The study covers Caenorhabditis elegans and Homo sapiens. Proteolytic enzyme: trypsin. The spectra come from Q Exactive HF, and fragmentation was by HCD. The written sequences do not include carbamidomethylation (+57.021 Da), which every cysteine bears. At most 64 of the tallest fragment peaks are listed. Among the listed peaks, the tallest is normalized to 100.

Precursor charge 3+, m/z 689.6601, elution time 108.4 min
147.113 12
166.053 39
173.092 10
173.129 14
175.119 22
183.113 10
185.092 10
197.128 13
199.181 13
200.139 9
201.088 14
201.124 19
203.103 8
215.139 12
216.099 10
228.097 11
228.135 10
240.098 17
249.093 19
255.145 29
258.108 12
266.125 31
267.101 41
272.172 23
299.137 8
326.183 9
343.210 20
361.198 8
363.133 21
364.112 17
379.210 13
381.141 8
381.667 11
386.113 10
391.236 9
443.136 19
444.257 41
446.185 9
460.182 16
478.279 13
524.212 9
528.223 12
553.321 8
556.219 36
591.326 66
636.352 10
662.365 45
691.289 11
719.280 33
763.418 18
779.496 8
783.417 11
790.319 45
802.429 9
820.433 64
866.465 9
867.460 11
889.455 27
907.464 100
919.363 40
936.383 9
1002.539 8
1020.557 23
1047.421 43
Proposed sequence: unidentified
Precursor neutral mass: 2065.958 Da